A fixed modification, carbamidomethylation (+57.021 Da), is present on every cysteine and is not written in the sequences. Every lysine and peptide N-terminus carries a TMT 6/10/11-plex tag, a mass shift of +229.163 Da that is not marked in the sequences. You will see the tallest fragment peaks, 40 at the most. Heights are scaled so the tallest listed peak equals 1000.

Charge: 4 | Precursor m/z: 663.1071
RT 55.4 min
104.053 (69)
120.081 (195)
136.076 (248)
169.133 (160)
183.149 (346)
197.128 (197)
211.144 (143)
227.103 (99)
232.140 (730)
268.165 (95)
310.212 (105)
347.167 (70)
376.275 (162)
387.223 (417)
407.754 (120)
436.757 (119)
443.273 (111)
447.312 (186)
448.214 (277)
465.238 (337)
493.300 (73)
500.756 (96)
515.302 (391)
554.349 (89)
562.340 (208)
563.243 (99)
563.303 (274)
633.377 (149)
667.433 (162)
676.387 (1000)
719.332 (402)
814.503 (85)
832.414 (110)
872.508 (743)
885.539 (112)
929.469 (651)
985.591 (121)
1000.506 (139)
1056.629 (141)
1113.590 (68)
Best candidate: NPIIFAMANPDPEITYADAK, 0.90
Modifications: only the fixed ones; Precursor mass error: +2.5 ppm
Peak assignments: 136.076 imm Y; 562.340 y3; 120.081 imm F; 447.312 y2; 376.275 y1; 667.433 b4; 633.377 y4; 885.539 b6; 554.349 b3; 814.503 b5; 104.053 imm M

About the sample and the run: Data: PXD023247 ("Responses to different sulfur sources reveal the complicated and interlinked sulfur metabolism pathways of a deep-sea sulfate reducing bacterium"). The sample was prepared from Oceanidesulfovibrio marinus. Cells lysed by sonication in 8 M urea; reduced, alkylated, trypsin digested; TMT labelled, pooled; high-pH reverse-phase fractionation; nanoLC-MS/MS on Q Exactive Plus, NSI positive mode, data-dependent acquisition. Conditions of this sample: run type: fraction series; strain: CS1; material: cells. Protease: trypsin. Acquisition details: instrument Q Exactive Plus, fragmentation HCD.